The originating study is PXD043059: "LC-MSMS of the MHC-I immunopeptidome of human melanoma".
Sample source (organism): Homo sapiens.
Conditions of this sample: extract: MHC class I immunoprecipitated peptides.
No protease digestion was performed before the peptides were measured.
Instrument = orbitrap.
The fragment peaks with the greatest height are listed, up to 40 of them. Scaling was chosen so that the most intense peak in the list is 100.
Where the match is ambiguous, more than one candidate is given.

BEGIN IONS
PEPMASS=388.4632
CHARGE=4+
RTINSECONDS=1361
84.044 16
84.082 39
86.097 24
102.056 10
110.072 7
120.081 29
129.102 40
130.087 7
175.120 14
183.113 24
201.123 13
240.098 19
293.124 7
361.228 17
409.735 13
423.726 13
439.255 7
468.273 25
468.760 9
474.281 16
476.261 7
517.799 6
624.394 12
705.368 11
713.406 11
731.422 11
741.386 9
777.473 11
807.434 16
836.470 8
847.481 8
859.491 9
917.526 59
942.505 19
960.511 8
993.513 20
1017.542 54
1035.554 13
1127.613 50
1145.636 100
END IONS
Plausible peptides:
- TTKNIFDEKGNKR [90%]
Calculated mass: 1549.8213 Da | Error: +1.6 ppm | Explained intensity: 26% | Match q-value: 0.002 | Protein match: Cell cycle progression protein 1 (CCPG1, Q9ULG6) | Precursor neutral mass: 1549.824 Da | Stretches of unproven order: T1-I5, E8-K9, G10-K12
Fragment ions: 84.082 imm. K-NH3, 120.081 imm. F, 86.097 imm. L/I, 993.513 y8, 84.044 imm. E-H2O, 474.281 y4, 175.120 y1, 423.726 y7++, 731.422 y6, 713.406 y6-H2O, 102.056 imm. E